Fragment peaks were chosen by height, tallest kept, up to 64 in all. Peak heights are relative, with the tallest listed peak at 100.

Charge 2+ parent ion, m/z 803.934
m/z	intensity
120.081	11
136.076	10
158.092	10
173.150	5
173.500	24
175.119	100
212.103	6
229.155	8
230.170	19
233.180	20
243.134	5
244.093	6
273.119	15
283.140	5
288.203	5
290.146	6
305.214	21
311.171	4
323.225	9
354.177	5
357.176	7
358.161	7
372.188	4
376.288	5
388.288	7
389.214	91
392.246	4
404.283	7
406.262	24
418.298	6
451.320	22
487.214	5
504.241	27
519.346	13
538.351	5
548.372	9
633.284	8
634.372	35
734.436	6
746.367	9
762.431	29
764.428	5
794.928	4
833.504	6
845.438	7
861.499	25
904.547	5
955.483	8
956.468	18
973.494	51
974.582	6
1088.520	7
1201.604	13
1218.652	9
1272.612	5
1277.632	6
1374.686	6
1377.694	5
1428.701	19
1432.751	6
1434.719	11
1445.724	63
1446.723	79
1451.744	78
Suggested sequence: [TMTpro]-TLDQVLEDVDR
Confidence: very high, 99%
PTMs: a TMTpro tag on the N-terminus
Chemical formula: C62[13C]7H116N16[15N]2O25
Calculated monoisotopic mass: 1605.8535 Da
Matched intensity: 55%
Cleavages seen: 10 of 10
Protein match: Metaxin 2 (Mtx2, A0A8I5ZX94)
Species: Rattus norvegicus
Assignments: 158.092 y1-NH3+, 175.119 y1+, 243.134 LE internal, 244.093 DQ internal, 273.119 y2-NH3+, 290.146 y2+, 305.214 whole tag, 357.176 LDQ internal, 358.161 LED internal, 372.188 y3-NH3+, 389.214 y3+, 406.262 b1+, 487.214 y4-NH3+, 504.241 y4+, 519.346 b2+, 633.284 y5+, 634.372 b3+, 734.436 a4+, 746.367 y6+, 762.431 b4+, 794.928 precursor-H2O++, 833.504 a5+, 845.438 y7+, 861.499 b5+, 955.483 y8-H2O+, 956.468 y8-NH3+, 973.494 y8+, 974.582 b6+, 1088.520 y9+, 1201.604 y10+, 1218.652 b8+, 1432.751 b10+

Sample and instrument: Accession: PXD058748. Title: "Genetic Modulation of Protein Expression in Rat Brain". Sample species: Rattus norvegicus. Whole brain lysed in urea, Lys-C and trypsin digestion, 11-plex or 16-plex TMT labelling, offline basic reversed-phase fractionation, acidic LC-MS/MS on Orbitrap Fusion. The sample: material: whole brain. Enzyme used for proteolysis: trypsin. Fragment spectra were generated by HCD and measured on Orbitrap Fusion.